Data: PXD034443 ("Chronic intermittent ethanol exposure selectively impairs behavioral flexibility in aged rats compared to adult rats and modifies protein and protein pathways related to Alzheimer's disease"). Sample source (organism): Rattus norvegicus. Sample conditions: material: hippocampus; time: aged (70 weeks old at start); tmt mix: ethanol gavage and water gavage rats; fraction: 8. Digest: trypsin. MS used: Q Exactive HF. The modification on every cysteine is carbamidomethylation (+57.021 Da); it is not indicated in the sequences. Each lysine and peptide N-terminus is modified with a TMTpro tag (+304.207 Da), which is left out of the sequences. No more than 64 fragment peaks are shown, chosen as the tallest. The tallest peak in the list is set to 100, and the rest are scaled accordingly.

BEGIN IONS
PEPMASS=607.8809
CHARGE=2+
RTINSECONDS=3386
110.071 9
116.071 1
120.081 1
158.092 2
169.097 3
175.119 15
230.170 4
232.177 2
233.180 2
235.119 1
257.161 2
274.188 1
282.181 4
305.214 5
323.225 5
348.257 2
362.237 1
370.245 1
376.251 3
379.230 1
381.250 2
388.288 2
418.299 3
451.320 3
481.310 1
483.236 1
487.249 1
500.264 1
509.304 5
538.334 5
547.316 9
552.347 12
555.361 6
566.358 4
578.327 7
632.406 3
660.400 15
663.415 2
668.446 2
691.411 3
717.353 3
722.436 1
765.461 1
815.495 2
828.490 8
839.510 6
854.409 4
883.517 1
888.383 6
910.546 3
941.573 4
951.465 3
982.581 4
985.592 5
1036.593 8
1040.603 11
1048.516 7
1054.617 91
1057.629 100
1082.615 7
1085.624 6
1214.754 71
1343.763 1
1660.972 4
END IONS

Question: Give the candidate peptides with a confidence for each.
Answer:
* AGNIPALVR (prob. 0.99)

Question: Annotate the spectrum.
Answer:
| m/z | ion |
|---|---|
| 158.092 | y1-NH3 |
| 175.119 | y1 |
| 257.161 | y2-NH3 |
| 274.188 | y2 |
| 305.214 | cleaved tag |
| 348.257 | a1 |
| 370.245 | y3-NH3 |
| 376.251 | b1 |
| 538.334 | y5-NH3 |
| 547.316 | b3 |
| 555.361 | y5 |
| 632.406 | a4 |
| 660.400 | b4 |
| 668.446 | y6 |
| 765.461 | y7-NH3 |
| 828.490 | b6 |
| 839.510 | y8 |
| 941.573 | b7 |
| 1214.754 | precursor |

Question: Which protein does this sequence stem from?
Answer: Exportin-2 (Cse1l, A0ABK0L107), residues 698 to 706.

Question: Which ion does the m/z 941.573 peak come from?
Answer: Ion b7 is the peak at m/z 941.573: the first 7 residues (AGNIPAL), charge 1+.

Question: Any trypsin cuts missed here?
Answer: Zero.